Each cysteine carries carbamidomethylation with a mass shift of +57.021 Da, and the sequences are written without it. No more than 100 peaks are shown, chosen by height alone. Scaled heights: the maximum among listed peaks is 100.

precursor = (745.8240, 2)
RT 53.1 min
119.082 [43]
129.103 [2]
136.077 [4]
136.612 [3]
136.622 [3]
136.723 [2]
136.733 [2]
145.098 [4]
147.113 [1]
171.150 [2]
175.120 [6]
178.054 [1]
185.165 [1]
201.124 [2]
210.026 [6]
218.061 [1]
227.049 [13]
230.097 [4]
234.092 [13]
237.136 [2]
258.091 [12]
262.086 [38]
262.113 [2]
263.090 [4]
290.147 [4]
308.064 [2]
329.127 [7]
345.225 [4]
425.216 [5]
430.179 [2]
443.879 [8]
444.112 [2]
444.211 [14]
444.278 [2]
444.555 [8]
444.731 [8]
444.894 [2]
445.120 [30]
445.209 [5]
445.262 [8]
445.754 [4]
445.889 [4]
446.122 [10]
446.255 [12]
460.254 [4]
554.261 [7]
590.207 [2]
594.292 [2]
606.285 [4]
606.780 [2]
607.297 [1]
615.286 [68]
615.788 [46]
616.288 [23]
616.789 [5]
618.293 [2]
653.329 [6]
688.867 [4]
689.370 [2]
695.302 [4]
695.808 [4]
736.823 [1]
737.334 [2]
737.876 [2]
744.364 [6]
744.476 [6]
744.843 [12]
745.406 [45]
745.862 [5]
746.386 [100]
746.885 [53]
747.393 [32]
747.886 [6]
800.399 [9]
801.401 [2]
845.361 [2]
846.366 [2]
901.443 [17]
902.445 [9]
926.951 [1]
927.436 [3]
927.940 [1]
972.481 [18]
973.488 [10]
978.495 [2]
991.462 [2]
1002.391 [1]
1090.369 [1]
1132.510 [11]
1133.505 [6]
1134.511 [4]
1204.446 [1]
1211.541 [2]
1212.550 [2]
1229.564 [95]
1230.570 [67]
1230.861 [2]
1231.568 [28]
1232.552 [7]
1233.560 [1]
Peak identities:
175.120 y(1) +R
425.216 y(3) +YS
554.261 y(4) +E
653.329 y(5) +V
800.399 y(6) +F
901.443 y(7) +T
972.481 y(8) +A
1132.510 y(9) +C
1229.564 y(10) +P
615.286 y(10)(2+)
695.302 y(11)(2+) +C
262.086 b(2) +TC
590.207 b(5) +PCA
606.285 y(10)-18(2+)
234.092 a(2)
736.823 precursor-18(2+)
230.097 internal CP-28
258.091 internal CP
329.127 internal PCA
430.179 internal PCAT
136.077 imm. Y
263.090 b(2) M+1
615.788 y(10)(2+) M+1
616.288 y(10)(2+) M+2
616.789 y(10)(2+) M+3
695.808 y(11)(2+) M+1
801.401 y(6) M+1
902.445 y(7) M+1
973.488 y(8) M+1
1133.505 y(9) M+1
1134.511 y(9) M+2
1230.570 y(10) M+1
1231.568 y(10) M+2
Best hit: TCPCATFVEYSR
ID confidence: 0.99
Mods: only the fixed ones
Theoretical neutral mass: 1489.6330 Da
Mass error: +0.3 ppm
Intensity explained: 50%
Cleavages seen: 10 of 11
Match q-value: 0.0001
Protein match: Mucin-5B (MUC5B, Q9HC84)
Protein's organism: Homo sapiens
Neutral mass: 1489.633 Da

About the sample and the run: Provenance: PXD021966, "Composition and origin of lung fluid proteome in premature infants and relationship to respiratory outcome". The sample was prepared from Homo sapiens. Sample details: material: tracheal aspirate; clinical group: intubated premature infant with lung injury. The proteins were cleaved with trypsin. Acquisition: HCD on Q Exactive.